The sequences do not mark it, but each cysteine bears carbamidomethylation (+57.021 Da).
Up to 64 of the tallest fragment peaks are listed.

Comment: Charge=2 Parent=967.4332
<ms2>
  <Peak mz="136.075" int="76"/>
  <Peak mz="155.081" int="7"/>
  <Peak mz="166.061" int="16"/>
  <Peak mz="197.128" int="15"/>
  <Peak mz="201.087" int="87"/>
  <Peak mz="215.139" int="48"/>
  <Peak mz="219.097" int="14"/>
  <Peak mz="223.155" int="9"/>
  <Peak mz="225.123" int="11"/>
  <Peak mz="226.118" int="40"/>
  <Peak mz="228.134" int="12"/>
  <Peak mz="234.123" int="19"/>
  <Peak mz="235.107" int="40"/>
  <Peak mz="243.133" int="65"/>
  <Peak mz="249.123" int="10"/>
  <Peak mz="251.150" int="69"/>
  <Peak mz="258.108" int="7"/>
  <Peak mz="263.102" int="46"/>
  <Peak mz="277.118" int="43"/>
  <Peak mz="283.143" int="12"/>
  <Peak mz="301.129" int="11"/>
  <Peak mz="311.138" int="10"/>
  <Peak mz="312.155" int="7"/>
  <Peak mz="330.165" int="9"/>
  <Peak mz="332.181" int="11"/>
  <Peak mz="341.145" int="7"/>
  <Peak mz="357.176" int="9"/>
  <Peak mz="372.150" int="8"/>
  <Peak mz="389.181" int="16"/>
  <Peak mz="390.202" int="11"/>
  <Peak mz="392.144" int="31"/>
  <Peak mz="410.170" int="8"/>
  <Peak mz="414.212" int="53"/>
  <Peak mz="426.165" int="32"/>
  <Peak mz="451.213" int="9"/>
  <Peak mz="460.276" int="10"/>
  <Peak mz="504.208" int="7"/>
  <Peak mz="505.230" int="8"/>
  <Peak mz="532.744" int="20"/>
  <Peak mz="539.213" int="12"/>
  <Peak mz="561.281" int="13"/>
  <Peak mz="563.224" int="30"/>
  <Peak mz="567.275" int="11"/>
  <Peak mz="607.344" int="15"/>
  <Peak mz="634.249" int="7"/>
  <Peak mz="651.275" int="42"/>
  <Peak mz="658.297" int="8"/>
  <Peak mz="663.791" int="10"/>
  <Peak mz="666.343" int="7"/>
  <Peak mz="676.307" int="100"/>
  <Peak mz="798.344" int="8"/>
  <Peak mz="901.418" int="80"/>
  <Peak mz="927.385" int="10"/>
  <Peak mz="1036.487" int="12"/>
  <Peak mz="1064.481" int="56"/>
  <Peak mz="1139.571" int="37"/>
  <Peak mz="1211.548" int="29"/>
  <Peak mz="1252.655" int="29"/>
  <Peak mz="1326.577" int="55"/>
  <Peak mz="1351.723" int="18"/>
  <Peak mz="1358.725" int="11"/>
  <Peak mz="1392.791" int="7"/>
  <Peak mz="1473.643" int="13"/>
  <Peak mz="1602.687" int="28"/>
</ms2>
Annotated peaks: 219.097 y2 +EA, 332.181 y3 +L, 251.150 b2 +IH, 414.212 b3 +Y, 561.281 b4 +F, 676.307 b5 +D, 901.418 b7 +PQ, 451.213 b7++, 1064.481 b8 +Y, 532.744 b8++, 1211.548 b9 +F, 1326.577 b10 +D, 663.791 b10++, 1473.643 b11 +F, 1602.687 b12 +E, 201.087 y2-H2O, 658.297 b5-H2O, 223.155 a2, 1036.487 a8, 215.139 internal EL-CO, 225.123 internal EL-H2O, 226.118 internal PQ, 235.107 internal FD-CO, 243.133 internal EL, 249.123 internal FE-CO, 263.102 internal FD, 277.118 internal FE, 283.143 internal YF-CO, 301.129 internal HY, 311.138 internal YF, 341.145 internal DPQ, 389.181 internal PQY, 390.202 internal FEL, 392.144 internal DFE, 410.170 internal FDF, 426.165 internal YFD, 504.208 internal DPQY, 505.230 internal DFEL, 539.213 internal FDFE, 563.224 internal HYFD, 651.275 internal PQYFD, 798.344 internal PQYFDF, 136.075 Imm-Y
Best match: IHYFDPQYFDFELEA (prob. 99%)
Mods: none | Monoisotopic mass: 1932.8570 Da | Cleavages seen: 11 of 14 | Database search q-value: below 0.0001 | From protein: Serine-threonine kinase receptor-associated protein (A0A8C4NTU9) | Residues: 250-264

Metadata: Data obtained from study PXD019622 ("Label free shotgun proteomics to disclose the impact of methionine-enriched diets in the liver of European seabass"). The sample analysed here came from Dicentrarchus labrax. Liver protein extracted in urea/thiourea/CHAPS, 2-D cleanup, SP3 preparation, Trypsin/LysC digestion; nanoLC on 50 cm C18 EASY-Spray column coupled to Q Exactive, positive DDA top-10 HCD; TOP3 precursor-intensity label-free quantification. Sample conditions: material: liver; time: 85 days of feeding. The protease used was trypsin. Run on Q Exactive.